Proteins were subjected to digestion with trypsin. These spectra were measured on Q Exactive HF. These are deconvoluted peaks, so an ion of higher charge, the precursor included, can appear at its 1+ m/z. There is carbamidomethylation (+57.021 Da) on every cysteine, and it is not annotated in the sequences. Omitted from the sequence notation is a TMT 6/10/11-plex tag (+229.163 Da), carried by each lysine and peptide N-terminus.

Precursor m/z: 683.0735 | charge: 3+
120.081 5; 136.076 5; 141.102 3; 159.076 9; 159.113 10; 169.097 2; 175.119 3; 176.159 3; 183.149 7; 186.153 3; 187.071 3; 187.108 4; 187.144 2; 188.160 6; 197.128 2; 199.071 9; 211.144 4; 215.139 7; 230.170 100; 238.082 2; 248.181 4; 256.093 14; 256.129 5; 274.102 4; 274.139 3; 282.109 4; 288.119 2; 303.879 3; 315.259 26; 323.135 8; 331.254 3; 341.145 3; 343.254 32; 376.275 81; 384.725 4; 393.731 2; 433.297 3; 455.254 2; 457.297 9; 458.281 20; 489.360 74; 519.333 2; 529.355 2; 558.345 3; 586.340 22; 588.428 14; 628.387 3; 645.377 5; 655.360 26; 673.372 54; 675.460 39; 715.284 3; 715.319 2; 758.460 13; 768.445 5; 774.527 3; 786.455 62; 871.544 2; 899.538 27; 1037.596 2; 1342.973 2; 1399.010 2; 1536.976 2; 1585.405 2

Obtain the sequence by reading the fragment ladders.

The precursor appears at m/z 683.0735 with charge 3+; its neutral mass is 2046.199 Da.

y ladder from the C-terminus, baseline water + proton = 19.018:
y1 376.275: +357.257 = K(+229.16)
y2 489.360: +113.085 = L/I
y3 588.428: +99.068 = V
y4 675.460: +87.032 = S
y5 774.527: +99.067 = V
End of the y ladder to MH+: 1272.68 = a gap, not read here

Starting from a proton (1.007), the b series reads from the N-terminus:
b1 343.254: +342.247 = L/I with the terminal +229.16
b2 458.281: +115.027 = D
b3 586.340: +128.059 = Q
b4 673.372: +87.032 = S
b5 786.455: +113.083 = L/I
b6 899.538: +113.083 = L/I

Across the two ladders, b 899.538 to the complement of y 774.527: 374.15 = a gap, not read here

Combined: LDQSLL[374.15 Da]VSVLK. These steps give only the mass of each gap. L is written for L/I.

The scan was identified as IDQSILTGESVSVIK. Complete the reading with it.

374.15 Da is TGES, whose residues add up to 374.144.
Its calculated mass is 2046.198 Da, and the precursor gives 2046.199.

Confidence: 99%
Fragment matches: 159.076 = internal TG, 159.113 = internal SV-CO, 169.097 = internal SV-H2O, 187.071 = internal GE, 187.108 = internal SV, 187.144 = internal LT-CO, 197.128 = internal LT-H2O, 215.139 = internal LT, 230.170 = whole tag, 256.093 = internal GES-H2O, 256.129 = internal SVS-H2O, 274.102 = internal GES, 274.139 = internal SVS, 288.119 = internal TGE, 315.259 = a1, 343.254 = b1, 376.275 = y1, 458.281 = b2, 489.360 = y2, 558.345 = a3, 586.340 = b3, 588.428 = y3, 645.377 = a4, 655.360 = b4-H2O, 673.372 = b4, 675.460 = y4, 758.460 = a5, 768.445 = b5-H2O, 774.527 = y5, 786.455 = b5, 871.544 = a6, 899.538 = b6